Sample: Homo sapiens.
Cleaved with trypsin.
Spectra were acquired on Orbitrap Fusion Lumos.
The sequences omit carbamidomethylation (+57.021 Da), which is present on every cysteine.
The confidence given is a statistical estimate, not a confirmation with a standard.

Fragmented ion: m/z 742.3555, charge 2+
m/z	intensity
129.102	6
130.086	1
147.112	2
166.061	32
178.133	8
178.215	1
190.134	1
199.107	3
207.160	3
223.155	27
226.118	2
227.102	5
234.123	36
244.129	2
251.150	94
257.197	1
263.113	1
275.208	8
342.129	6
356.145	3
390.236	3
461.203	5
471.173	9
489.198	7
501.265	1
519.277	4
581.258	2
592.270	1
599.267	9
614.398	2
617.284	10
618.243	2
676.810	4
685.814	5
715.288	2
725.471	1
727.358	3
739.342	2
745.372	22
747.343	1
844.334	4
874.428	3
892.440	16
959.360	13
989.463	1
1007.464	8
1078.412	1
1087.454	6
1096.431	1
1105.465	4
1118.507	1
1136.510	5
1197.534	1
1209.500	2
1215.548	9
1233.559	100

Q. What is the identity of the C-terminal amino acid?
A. Lysine (K).

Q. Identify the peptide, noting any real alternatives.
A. LHPEDFPEEDKK - secure

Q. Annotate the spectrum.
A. 129.102 [y1-H2O] | 130.086 [y1-NH3] | 147.112 [y1] | 199.107 [internal PE-CO] | 223.155 [a2] | 227.102 [internal PE] | 244.129 [internal DK] | 251.150 [b2] | 257.197 [y2-H2O] | 275.208 [y2] | 342.129 [internal PED] | 356.145 [internal PEE] | 390.236 [y3] | 471.173 [internal PEED] | 489.198 [internal PEDF] | 501.265 [y4-H2O] | 519.277 [y4] | 592.270 [b5] | 599.267 [internal PEEDK] | 617.284 [y10²⁺] | 676.810 [y11-H2O²⁺] | 685.814 [y11²⁺] | 715.288 [internal PEDFPE] | 727.358 [y6-H2O] | 739.342 [b6] | 745.372 [y6] | 874.428 [y7-H2O] | 892.440 [y7] | 989.463 [y8-H2O] | 1007.464 [y8] | 1118.507 [y9-H2O] | 1136.510 [y9] | 1209.500 [b10] | 1215.548 [y10-H2O] | 1233.559 [y10]

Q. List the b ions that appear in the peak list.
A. b2, b5, b6 and b10.

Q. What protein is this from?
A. NADH dehydrogenase [ubiquinone] 1 subunit C2 (NDUFC2, O95298), residues 95 to 106.

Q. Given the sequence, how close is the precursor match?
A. Compared with the calculated m/z (742.3568), the error amounts to -1.8 ppm.